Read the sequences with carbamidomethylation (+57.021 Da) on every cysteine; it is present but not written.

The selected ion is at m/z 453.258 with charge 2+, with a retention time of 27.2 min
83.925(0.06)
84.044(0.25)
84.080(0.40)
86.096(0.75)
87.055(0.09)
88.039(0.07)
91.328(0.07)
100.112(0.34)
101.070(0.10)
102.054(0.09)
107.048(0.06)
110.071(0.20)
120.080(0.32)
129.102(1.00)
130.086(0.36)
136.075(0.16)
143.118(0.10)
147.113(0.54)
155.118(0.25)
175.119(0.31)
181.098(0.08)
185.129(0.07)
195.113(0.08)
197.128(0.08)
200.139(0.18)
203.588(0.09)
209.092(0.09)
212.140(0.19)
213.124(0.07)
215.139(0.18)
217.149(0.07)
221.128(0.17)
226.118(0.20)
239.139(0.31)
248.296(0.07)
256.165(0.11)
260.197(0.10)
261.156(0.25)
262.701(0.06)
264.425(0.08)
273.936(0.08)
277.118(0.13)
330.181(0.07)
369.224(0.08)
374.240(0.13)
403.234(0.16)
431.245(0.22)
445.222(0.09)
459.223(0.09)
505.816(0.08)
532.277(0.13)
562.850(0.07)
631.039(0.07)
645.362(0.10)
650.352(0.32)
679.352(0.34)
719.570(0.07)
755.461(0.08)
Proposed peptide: (+26)-TKFELNK [probable, 85%]
Intensity explained: 51% | Bonds covered: 5 of 6 | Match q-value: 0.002 | Neutral mass: 904.501 Da | Residues the ladder does not order: T1-K2
Labelled peaks:
83.925(0.06) [?]
84.044(0.25) [imm(E-H2O)]
84.080(0.40) [imm(K-NH3)]
86.096(0.75) [imm(L/I)]
87.055(0.09) [imm(N)]
88.039(0.07) [?]
91.328(0.07) [?]
100.112(0.34) [?]
101.070(0.10) [?]
102.054(0.09) [imm(E)]
107.048(0.06) [?]
110.071(0.20) [?]
120.080(0.32) [imm(F)]
129.102(1.00) [y1-H2O]
130.086(0.36) [y1-NH3]
136.075(0.16) [?]
143.118(0.10) [?]
147.113(0.54) [y1]
155.118(0.25) [?]
175.119(0.31) [?]
181.098(0.08) [?]
185.129(0.07) [?]
195.113(0.08) [?]
197.128(0.08) [?]
200.139(0.18) [?]
203.588(0.09) [?]
209.092(0.09) [?]
212.140(0.19) [?]
213.124(0.07) [?]
215.139(0.18) [?]
217.149(0.07) [?]
221.128(0.17) [?]
226.118(0.20) [?]
239.139(0.31) [b2-NH3]
248.296(0.07) [?]
256.165(0.11) [b2]
260.197(0.10) [?]
261.156(0.25) [y2]
262.701(0.06) [?]
264.425(0.08) [?]
273.936(0.08) [?]
277.118(0.13) [?]
330.181(0.07) [?]
369.224(0.08) [?]
374.240(0.13) [y3]
403.234(0.16) [b3]
431.245(0.22) [?]
445.222(0.09) [?]
459.223(0.09) [?]
505.816(0.08) [?]
532.277(0.13) [b4]
562.850(0.07) [?]
631.039(0.07) [?]
645.362(0.10) [b5]
650.352(0.32) [y5]
679.352(0.34) [?]
719.570(0.07) [?]
755.461(0.08) [?]

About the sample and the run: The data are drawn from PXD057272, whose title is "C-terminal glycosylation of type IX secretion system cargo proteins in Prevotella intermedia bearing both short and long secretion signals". Sample origin: Prevotella intermedia ATCC 25611 = DSM 20706. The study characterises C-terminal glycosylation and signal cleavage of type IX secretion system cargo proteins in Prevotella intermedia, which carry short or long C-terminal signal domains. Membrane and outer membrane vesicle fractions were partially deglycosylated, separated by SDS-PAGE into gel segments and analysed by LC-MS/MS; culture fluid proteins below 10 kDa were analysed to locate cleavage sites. Sample details: strain: ATCC 25611; medium: brain-heart infusion and tryptic soy broth with hemin, vitamin K and cysteine; time: 24 h growth. Cleaved with trypsin. Instrument for these spectra: Orbitrap Fusion Lumos.